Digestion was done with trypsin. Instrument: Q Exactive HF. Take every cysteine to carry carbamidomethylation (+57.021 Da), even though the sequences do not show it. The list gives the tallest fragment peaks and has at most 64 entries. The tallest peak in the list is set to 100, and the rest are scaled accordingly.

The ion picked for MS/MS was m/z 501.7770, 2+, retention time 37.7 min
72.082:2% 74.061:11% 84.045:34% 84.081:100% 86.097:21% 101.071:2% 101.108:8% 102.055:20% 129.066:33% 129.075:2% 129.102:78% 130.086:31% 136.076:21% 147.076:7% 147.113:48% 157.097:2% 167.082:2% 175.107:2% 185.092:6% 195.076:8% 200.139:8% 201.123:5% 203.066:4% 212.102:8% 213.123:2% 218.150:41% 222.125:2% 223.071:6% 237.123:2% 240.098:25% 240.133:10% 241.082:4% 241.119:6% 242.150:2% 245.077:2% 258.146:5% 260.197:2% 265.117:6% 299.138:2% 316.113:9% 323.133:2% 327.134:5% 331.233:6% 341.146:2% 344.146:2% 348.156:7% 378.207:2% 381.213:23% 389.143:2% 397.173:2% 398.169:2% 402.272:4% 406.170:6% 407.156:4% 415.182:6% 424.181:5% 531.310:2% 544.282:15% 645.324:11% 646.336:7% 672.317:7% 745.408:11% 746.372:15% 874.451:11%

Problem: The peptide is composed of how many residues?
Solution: It contains 9 residues.

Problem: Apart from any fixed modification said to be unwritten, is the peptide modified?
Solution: No.

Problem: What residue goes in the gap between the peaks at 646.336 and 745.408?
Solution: Gap 99.072: valine (V), residue mass 99.068.

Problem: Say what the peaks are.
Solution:
ion	m/z
immonium V	72.08
immonium E-H2O	84.05
immonium K-NH3	84.08
immonium L/I	86.10
a1	101.11
immonium E	102.06
y1-H2O	129.10
y1-NH3	130.09
y1	147.11
y2-H2O	200.14
y2-NH3	201.12
y2	218.15
b2-H2O	240.13
b2-NH3	241.12
b2	258.15
internal-DEA	316.11
y3	331.23
internal-EVD	344.15
y4	402.27
internal-VDEA	415.18
y5	531.31
y6	646.34
b6	672.32
y7	745.41
y8	874.45

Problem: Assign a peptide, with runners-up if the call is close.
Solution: KEVDEAIAK
Posterior probability: 99%

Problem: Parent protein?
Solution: Pyruvate dehydrogenase E1 component subunit alpha (LOC100816737, I1JBV5), residues 350 to 358 (shared; other genes: 3).

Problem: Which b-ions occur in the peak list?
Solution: b2 and b6.

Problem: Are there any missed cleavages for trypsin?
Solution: The missed-cleavage count is 1, with no cut after K1.